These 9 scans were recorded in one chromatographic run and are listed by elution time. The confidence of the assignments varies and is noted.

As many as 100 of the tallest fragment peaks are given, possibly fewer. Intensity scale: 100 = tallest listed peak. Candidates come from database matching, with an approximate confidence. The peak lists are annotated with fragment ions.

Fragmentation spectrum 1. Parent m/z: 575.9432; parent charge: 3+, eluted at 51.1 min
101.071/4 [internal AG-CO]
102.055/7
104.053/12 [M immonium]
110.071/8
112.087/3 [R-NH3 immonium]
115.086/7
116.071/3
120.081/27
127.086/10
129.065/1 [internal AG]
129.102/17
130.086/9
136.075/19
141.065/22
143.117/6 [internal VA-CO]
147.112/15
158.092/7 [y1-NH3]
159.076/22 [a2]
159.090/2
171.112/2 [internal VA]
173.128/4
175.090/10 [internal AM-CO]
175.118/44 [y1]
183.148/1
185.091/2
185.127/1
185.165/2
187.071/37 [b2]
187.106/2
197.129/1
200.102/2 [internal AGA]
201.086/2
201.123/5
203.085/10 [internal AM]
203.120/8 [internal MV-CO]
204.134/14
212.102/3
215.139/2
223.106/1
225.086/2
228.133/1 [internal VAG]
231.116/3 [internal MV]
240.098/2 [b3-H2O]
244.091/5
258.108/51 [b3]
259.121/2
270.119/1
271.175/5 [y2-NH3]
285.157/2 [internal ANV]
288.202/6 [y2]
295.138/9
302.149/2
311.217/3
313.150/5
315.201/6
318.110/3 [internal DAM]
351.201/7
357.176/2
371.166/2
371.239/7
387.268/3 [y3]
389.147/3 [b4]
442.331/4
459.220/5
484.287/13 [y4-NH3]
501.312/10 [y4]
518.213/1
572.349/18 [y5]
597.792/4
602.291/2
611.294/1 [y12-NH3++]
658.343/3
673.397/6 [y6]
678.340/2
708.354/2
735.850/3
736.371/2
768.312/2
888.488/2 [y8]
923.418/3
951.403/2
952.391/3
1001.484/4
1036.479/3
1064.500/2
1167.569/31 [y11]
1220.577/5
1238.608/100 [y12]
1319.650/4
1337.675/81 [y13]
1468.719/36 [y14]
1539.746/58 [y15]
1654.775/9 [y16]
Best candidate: ADAMVAGAENTTANVLR plus a sodium ion in place of a proton (+21.982 Da), site not determined (90%)

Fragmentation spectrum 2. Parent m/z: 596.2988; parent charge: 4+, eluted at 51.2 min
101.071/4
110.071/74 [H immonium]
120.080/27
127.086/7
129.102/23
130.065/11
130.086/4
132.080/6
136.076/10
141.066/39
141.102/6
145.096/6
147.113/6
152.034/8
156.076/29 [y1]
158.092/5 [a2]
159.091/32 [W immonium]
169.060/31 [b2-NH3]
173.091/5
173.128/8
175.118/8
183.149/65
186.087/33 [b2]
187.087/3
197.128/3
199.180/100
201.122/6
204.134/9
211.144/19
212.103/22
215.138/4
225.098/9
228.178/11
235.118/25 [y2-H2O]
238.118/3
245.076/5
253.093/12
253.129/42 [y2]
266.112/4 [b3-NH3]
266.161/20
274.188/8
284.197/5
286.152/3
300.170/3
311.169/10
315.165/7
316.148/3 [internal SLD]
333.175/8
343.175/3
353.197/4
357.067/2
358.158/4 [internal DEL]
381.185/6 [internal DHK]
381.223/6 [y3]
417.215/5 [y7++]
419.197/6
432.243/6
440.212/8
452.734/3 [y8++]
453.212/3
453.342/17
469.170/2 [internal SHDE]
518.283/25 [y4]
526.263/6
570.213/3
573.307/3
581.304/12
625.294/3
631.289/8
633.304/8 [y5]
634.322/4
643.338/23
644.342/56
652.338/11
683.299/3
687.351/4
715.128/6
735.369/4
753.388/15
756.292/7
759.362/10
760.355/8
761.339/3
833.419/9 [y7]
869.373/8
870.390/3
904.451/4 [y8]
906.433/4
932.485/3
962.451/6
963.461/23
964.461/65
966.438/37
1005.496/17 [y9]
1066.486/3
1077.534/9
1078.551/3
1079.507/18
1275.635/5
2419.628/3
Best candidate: ANPLWTSHDELLTASLDHKPH (90%)
Formula: C106H160N30O33; Explained intensity: 28%; Peptide ends: one end was not made by the enzyme

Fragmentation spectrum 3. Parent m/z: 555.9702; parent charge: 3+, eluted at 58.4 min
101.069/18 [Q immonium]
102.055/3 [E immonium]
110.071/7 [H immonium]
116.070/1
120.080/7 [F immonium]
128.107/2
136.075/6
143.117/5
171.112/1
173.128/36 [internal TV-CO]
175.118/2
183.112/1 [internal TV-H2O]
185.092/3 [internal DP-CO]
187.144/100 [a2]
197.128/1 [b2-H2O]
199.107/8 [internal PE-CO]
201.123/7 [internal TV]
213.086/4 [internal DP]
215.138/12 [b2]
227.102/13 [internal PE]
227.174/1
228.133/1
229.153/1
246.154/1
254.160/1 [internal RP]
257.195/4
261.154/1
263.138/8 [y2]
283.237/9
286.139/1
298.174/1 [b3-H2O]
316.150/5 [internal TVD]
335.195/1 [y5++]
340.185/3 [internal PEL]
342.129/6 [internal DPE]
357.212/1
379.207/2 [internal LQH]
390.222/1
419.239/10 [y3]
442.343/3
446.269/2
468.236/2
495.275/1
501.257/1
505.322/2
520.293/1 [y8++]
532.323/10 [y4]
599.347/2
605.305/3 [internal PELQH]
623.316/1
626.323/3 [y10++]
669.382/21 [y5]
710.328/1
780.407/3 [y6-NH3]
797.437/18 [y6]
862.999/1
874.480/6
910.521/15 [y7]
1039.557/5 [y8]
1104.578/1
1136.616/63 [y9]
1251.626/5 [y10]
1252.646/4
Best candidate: TITVDPELQHIRPF (99%)
Formula: C76H120N20O22; Explained intensity: 86%; Peptide ends: one end was not made by the enzyme

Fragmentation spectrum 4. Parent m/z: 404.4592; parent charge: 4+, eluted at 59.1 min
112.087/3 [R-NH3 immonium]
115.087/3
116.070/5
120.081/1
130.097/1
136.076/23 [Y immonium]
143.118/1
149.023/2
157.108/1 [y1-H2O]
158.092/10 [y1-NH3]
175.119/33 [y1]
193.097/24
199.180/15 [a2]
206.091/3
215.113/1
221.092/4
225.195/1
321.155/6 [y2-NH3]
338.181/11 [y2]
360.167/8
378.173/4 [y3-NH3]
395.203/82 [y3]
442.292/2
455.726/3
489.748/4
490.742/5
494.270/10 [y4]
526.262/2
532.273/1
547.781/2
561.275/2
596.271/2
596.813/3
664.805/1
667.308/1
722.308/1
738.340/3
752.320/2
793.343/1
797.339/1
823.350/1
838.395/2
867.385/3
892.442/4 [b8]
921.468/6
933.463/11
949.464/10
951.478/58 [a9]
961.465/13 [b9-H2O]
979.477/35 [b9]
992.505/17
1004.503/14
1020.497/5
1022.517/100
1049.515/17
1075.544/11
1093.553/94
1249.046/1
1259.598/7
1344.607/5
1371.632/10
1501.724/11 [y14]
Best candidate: LIENLTLGSAAVGYR plus a calcium ion in place of two protons (+37.947 Da), site not determined (90%)

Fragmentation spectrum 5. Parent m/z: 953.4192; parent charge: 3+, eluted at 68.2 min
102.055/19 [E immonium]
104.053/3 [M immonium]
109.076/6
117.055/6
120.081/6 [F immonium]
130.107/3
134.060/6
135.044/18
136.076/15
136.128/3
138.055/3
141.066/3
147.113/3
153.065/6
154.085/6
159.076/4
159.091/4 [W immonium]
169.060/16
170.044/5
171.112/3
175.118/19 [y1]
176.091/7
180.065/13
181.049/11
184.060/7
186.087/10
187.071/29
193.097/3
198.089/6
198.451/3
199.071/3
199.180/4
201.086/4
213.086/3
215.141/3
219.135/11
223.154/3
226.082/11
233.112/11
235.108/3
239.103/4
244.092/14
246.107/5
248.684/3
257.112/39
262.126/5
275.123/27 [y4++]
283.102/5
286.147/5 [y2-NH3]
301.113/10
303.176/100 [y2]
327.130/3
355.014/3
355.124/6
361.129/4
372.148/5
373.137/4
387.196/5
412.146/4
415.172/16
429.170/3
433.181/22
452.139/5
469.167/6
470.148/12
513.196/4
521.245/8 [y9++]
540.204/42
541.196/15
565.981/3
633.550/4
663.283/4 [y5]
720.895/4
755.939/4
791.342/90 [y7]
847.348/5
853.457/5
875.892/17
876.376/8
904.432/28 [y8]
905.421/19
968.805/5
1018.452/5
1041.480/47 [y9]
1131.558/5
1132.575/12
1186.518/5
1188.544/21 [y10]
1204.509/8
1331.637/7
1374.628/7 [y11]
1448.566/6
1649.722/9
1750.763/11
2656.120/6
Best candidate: FAQETGEN[Deamidated]TVTASM[Oxidation]WFHIGANMDQR (75%) / FAQ[Deamidated]ETGENTVTASM[Oxidation]WFHIGANMDQR (10%)

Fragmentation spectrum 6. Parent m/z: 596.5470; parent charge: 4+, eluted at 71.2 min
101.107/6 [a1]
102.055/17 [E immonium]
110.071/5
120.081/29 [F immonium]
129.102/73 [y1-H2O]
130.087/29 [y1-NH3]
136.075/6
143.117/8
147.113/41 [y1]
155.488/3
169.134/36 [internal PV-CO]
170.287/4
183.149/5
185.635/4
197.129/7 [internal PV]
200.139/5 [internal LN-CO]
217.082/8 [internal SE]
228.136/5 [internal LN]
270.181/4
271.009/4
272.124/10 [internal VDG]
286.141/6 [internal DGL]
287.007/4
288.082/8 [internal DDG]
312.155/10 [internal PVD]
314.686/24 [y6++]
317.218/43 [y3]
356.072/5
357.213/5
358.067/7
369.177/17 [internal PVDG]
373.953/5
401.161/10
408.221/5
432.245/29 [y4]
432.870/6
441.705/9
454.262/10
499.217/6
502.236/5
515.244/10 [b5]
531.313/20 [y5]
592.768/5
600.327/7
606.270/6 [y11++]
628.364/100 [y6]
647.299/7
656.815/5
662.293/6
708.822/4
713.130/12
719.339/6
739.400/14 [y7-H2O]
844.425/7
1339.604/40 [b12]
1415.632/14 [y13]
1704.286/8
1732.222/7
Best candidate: KVDDGLLNLGFEVTSEPVDGLK + a calcium ion in place of two protons (+37.947 Da) (site open) (40%) / other (60%)

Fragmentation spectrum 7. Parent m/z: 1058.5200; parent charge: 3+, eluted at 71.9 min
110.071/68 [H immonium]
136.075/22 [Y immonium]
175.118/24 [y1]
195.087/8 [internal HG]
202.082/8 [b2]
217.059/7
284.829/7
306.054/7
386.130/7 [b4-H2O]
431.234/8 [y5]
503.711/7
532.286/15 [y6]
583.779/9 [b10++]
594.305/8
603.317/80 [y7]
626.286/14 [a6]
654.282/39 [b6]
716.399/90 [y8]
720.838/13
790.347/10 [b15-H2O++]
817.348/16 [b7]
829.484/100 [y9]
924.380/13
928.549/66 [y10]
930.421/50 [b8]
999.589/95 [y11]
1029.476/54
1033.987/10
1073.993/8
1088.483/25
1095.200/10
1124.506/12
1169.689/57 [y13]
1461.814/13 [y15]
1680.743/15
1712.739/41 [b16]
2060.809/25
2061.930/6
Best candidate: SNDSLHYIVHGTN[Deamidated]GTDYEGLAVLIATGAGAR (90%)
Formula: C137H213N39O48; Explained intensity: 79%

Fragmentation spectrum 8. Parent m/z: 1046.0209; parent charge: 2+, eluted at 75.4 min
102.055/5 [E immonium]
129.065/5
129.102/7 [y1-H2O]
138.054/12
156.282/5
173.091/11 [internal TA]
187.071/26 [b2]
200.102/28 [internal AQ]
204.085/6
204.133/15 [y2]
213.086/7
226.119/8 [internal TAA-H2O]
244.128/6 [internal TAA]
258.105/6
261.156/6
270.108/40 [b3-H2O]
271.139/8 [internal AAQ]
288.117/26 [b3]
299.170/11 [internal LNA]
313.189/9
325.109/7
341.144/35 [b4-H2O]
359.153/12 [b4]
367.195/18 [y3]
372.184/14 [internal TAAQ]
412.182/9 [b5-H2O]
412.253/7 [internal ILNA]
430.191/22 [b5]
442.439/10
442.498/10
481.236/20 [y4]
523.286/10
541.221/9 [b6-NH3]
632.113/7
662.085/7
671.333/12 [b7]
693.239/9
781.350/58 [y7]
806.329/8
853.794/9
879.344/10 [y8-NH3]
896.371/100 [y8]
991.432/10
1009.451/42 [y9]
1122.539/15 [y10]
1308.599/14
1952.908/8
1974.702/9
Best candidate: GETAAQILNAIIN[Deamidated]GNENYGK (98%)
Formula: C89H143N25O33; Explained intensity: 77%

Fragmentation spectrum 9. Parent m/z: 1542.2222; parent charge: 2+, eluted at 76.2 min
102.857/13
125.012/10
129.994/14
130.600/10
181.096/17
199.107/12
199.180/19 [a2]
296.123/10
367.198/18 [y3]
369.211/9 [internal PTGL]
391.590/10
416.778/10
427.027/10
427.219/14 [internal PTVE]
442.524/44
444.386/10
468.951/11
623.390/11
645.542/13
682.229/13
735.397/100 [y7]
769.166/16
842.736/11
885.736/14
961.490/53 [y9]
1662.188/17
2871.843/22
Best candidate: LLDDDPTVEMYSAAWGVGSNPEPTGLYGK via the M+1 peak (60%) / other (40%)

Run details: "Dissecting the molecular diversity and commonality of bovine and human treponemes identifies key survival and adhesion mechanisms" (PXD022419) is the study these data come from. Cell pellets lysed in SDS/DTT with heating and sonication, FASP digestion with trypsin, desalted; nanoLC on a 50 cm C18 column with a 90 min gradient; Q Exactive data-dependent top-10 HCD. Conditions of this sample: material: cell pellet. Proteolytic enzyme: trypsin. Spectra from Q Exactive.